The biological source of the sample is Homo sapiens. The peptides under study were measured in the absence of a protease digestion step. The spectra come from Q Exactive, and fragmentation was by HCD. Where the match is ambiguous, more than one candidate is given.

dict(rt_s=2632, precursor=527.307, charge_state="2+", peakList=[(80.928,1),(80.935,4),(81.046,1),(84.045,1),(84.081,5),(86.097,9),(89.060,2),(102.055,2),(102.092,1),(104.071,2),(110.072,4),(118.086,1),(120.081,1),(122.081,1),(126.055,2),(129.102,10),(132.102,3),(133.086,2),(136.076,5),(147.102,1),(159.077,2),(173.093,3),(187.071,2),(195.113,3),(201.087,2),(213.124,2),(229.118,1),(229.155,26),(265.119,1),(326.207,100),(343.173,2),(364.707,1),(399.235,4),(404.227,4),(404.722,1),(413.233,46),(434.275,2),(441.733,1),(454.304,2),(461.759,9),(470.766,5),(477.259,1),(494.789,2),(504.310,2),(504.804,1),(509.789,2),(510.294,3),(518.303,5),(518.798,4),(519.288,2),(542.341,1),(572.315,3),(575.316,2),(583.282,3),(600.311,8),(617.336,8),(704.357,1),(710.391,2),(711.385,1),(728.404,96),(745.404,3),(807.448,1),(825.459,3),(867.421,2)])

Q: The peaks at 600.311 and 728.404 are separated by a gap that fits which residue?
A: The separation is 128.093, consistent with lysine (K) at residue mass 128.095.

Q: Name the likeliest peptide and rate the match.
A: GERSGLKPPL, firm

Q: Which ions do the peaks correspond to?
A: 84.05 immonium E-H2O; 84.08 immonium K-NH3; 86.10 immonium L/I; 102.06 immonium E; 132.10 y1; 159.08 a2; 187.07 b2; 195.11 internal PP; 229.16 y2; 326.21 y3; 343.17 b3; 364.71 b7^2+; 404.23 b8-H2O^2+; 404.72 b8-NH3^2+; 413.23 b8^2+; 434.28 y8^2+; 454.30 y4; 461.76 b9^2+; 518.30 precursor-H2O^2+; 518.80 precursor-NH3^2+; 572.32 a6; 583.28 b6-NH3; 600.31 b6; 710.39 b7-H2O; 711.39 b7-NH3; 728.40 b7; 807.45 b8-H2O; 825.46 b8